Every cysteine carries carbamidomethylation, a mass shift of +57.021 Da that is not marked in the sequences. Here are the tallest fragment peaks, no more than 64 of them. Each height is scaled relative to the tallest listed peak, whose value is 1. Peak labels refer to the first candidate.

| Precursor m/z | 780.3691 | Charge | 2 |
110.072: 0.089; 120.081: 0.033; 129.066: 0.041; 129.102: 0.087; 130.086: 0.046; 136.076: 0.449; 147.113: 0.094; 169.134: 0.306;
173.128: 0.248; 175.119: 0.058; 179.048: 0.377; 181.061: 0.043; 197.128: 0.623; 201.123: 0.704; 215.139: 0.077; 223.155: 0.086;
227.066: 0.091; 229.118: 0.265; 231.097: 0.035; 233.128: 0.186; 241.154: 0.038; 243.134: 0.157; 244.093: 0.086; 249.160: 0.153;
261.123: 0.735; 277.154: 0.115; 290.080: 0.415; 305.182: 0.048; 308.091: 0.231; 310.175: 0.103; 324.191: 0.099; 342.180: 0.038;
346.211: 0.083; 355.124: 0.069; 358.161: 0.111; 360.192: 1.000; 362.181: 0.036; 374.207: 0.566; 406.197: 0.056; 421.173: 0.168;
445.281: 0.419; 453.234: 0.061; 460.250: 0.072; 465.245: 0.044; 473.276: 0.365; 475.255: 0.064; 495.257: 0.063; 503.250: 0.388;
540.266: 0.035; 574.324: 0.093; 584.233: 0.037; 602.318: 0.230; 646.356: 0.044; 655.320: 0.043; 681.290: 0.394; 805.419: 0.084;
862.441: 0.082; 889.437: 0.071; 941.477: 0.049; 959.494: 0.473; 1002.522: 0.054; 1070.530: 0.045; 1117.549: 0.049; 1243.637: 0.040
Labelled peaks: [(201.123, "a2"), (959.494, "y9"), (229.118, "b2"), (358.161, "b3"), (147.113, "y1"), (129.102, "y1-18"), (805.419, "y7"), (862.441, "y8"), (495.257, "y4"), (941.477, "y9-18"), (305.182, "y3"), (130.086, "y1-17"), (1070.530, "y10-17")]
ID: DIEDQPGPNVW[Trp->Kynurenin]GTK
P(correct): 0.75
Runners-up: none of these (0.25)
Precursor neutral mass: 1558.724 Da

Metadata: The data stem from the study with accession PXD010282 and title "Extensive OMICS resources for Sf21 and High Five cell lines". Species listed for the study: Spodoptera frugiperda and Trichoplusia ni. For digestion, trypsin was used. Fragments with a clear isotope pattern were recalculated as singly charged ions.